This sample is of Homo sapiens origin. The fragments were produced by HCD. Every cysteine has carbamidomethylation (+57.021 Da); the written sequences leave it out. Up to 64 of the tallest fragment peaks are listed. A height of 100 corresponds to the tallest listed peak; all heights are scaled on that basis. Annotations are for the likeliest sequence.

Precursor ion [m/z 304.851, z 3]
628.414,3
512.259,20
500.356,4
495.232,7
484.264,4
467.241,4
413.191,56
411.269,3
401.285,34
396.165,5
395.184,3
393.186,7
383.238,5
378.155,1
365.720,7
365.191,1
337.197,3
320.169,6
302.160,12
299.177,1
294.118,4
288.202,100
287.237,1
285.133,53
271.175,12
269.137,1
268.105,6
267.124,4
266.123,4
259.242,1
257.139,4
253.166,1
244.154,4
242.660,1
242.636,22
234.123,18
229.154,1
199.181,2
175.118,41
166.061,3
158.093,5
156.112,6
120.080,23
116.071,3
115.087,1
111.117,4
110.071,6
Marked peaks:
110.071 → immonium H
120.080 → immonium F
158.093 → y1-NH3
175.118 → y1
257.139 → a2
266.123 → int HQ
267.124 → b2-H2O
271.175 → y2-NH3
285.133 → b2
288.202 → y2
299.177 → precursor-NH3+++
365.191 → int HQV
383.238 → y6++
395.184 → b3-H2O
396.165 → b3-NH3
401.285 → y3
413.191 → b3
484.264 → a4
495.232 → b4-NH3
500.356 → y4
512.259 → b4
628.414 → y5
Proposed peptide: FHQVIIR
Certainty: almost certain
Modified residues: none
Molecular formula: C43H69N13O9
Share of listed intensity explained: 77%
Precursor neutral mass: 911.531 Da
Residues whose order the peaks leave open: none